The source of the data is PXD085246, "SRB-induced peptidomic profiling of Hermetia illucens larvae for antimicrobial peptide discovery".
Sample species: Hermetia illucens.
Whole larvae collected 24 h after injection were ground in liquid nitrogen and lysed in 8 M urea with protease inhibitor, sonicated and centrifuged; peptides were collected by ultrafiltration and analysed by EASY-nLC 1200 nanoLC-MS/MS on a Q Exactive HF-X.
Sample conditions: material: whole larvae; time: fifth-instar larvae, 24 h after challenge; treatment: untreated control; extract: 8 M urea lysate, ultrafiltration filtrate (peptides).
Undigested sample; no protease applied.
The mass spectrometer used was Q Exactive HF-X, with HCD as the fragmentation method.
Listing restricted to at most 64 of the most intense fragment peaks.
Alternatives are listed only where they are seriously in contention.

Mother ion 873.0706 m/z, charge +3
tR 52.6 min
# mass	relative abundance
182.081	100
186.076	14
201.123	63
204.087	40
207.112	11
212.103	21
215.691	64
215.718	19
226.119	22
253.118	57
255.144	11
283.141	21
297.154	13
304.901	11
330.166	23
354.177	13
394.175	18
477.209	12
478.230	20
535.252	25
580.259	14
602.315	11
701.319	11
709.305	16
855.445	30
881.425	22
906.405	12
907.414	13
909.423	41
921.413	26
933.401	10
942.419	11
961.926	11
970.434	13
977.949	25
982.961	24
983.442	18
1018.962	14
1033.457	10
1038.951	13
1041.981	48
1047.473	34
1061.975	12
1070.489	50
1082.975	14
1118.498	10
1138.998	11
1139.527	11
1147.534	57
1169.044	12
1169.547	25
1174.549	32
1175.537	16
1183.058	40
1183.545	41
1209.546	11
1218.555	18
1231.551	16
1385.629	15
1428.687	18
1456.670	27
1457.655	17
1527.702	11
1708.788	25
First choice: SLEWNAAHPEEEREYIQGPGAAY (prob. 99%)
Mods: none | Precursor mass error: +0.7 ppm | Backbone bonds with an ion: 11 of 22 | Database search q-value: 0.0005 | Protein match: Uncharacterized protein (HERILL_LOCUS13162, A0A7R8V0P4) | Position in protein: 107-129 | Taxon: Hermetia illucens | Measured neutral mass: 2616.190 Da | Residues whose order the peaks leave open: S1-L2, W4-A6, A7-H8, P9-Y15, P19-G20
Fragment ions:
  182.081 y1
  201.123 b2
  212.103 internal GPG
  226.119 internal PGA
  253.118 y2
  283.141 internal QGP
  297.154 internal PGAA
  330.166 b3
  478.230 y5
  535.252 y6
  701.319 b6
  881.425 a8
  909.423 b8
  921.413 b15++
  977.949 b16++
  1033.457 b17-NH3++
  1041.981 b17++
  1061.975 b18-NH3++
  1070.489 b18++
  1118.498 b10-NH3
  1147.534 b20++
  1183.058 b21++
  1209.546 b22-H2O++
  1218.555 b22++
  1708.788 y15